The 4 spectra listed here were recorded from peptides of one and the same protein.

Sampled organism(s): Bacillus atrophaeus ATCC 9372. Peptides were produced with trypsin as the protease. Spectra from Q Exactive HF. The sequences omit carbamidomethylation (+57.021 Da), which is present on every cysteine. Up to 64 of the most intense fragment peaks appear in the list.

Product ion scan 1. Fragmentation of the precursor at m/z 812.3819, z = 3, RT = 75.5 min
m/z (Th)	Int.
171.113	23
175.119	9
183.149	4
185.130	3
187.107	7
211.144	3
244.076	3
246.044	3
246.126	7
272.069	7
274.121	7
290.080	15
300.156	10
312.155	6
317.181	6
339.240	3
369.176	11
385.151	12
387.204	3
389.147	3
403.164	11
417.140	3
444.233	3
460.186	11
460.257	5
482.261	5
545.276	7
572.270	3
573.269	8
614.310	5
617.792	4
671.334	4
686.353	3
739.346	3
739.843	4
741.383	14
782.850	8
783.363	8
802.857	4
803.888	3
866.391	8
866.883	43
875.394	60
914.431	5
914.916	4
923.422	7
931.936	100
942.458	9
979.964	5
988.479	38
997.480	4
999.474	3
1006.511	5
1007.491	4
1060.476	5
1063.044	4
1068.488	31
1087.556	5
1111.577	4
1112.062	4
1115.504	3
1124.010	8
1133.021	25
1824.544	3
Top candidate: AVECIIQGSNESMEQGLERER
Est. probability: 0.99
Annotation: 171.113 -> b2 | 175.119 -> y1 | 246.126 -> int(CI-CO) | 272.069 -> int(EC-H2O) | 274.121 -> int(CI) | 290.080 -> int(EC) | 300.156 -> b3 | 385.151 -> int(ECI-H2O) | 387.204 -> int(CII) | 389.147 -> int(VEC) | 403.164 -> int(ECI) | 444.233 -> y7^2+ | 460.186 -> b4 | 460.257 -> y3 | 545.276 -> a5 | 573.269 -> b5 | 617.792 -> y10^2+ | 686.353 -> b6 | 739.346 -> y12^2+ | 739.843 -> y12^2+ M+1 | 782.850 -> y13^2+ | 802.857 -> y14-NH3^2+ | 866.391 -> y15-H2O^2+ | 866.883 -> y15-NH3^2+ | 875.394 -> y15^2+ | 923.422 -> y16-NH3^2+ | 931.936 -> y16^2+ | 979.964 -> y17-NH3^2+ | 988.479 -> y17^2+ | 999.474 -> y8-NH3 | 1068.488 -> y18^2+ | 1124.010 -> y19-H2O^2+ | 1133.021 -> y19^2+

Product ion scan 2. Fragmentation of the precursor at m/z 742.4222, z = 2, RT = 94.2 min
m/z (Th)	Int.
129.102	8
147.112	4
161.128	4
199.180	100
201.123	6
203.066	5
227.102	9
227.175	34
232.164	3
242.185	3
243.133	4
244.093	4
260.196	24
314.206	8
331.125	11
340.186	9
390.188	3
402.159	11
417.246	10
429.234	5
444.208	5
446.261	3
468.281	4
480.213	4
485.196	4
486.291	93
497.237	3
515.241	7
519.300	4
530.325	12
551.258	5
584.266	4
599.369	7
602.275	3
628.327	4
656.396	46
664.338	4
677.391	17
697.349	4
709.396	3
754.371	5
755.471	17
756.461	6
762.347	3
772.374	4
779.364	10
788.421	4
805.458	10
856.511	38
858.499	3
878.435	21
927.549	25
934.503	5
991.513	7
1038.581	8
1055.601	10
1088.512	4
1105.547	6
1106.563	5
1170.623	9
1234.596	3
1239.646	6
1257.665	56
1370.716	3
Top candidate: IISDQATVGLPELK
Est. probability: 0.99
Annotation: 129.102 -> y1-H2O | 147.112 -> y1 | 199.180 -> a2 | 201.123 -> int(IS) | 203.066 -> int(SD) | 227.102 -> int(PE) | 227.175 -> b2 | 242.185 -> y2-H2O | 243.133 -> int(EL) | 244.093 -> int(DQ) | 260.196 -> y2 | 314.206 -> b3 | 331.125 -> int(SDQ) | 340.186 -> int(LPE) | 402.159 -> int(SDQA) | 429.234 -> b4 | 444.208 -> int(ISDQ) | 468.281 -> y4-H2O | 486.291 -> y4 | 519.300 -> y10-H2O^2+ | 599.369 -> y5 | 628.327 -> b6 | 656.396 -> y6 | 856.511 -> y8 | 927.549 -> y9 | 1038.581 -> y10-NH3 | 1055.601 -> y10 | 1170.623 -> y11 | 1239.646 -> y12-H2O | 1257.665 -> y12

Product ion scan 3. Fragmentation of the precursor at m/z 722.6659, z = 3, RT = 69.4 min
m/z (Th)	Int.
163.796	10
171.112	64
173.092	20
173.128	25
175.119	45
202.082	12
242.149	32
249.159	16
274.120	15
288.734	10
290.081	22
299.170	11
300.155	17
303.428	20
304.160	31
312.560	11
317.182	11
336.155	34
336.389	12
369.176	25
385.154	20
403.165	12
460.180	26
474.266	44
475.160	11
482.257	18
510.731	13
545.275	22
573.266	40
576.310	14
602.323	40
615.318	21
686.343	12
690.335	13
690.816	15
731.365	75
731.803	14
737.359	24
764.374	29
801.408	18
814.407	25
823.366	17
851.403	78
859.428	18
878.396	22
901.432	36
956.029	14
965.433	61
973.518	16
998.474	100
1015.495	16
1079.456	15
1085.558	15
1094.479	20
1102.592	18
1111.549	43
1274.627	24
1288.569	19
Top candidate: AVECIIQGSNESM(ox)EQGLER
Est. probability: 0.99
Annotation: 171.112 -> b2 | 175.119 -> y1 | 299.170 -> int(IQG) | 300.155 -> b3 | 304.160 -> y2 | 385.154 -> int(ECI-H2O) | 403.165 -> int(ECI) | 460.180 -> b4 | 474.266 -> y4 | 545.275 -> a5 | 573.266 -> b5 | 602.323 -> y5 | 686.343 -> b6 | 731.365 -> y6 | 731.803 -> y13-H2O^2+ | 814.407 -> b7 | 878.396 -> y7 | 901.432 -> y8-CH4SO | 965.433 -> y8 | 1094.479 -> y9 | 1288.569 -> b12

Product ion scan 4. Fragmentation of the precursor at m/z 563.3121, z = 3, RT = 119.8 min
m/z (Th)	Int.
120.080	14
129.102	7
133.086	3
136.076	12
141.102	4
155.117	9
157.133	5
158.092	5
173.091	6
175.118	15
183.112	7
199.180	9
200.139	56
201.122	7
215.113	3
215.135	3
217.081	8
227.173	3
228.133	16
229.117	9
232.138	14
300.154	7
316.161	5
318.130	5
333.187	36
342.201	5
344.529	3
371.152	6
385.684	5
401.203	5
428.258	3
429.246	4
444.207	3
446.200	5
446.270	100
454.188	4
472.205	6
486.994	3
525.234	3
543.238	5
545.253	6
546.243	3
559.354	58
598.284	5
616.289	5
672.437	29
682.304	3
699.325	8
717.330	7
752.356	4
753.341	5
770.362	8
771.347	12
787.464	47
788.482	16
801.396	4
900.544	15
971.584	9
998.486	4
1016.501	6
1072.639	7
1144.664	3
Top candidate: NITDTATALDLILTGR
Est. probability: 0.99
Annotation: 158.092 -> y1-NH3 | 173.091 -> int(TA) | 175.118 -> y1 | 199.180 -> int(LI-CO) | 200.139 -> a2 | 201.122 -> int(LD-CO) | 215.113 -> y2-NH3 | 217.081 -> int(TD) | 227.173 -> int(LI) | 228.133 -> b2 | 229.117 -> int(LD) | 232.138 -> y2 | 300.154 -> int(ALD) | 316.161 -> y3-NH3 | 318.130 -> int(TDT) | 333.187 -> y3 | 342.201 -> int(LDL) | 401.203 -> int(TALD) | 428.258 -> y4-H2O | 429.246 -> y4-NH3 | 444.207 -> b4 | 446.270 -> y4 | 545.253 -> b5 | 559.354 -> y5 | 598.284 -> b6-H2O | 616.289 -> b6 | 672.437 -> y6 | 699.325 -> b7-H2O | 717.330 -> b7 | 770.362 -> b8-H2O | 771.347 -> b8-NH3 | 787.464 -> y7 | 900.544 -> y8 | 971.584 -> y9 | 998.486 -> b10-H2O | 1072.639 -> y10

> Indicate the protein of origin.
Enoyl-CoA hydratase (BATR1942_02825, A0ABN3ZBH4).

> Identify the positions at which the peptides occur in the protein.
IISDQATVGLPELK (123-136), NITDTATALDLILTGR (151-166), AVECIIQGSNESMEQGLER (211-229), AVECIIQGSNESMEQGLERER (211-231).

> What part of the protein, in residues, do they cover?
Coverage = 51/261 residues = 20%.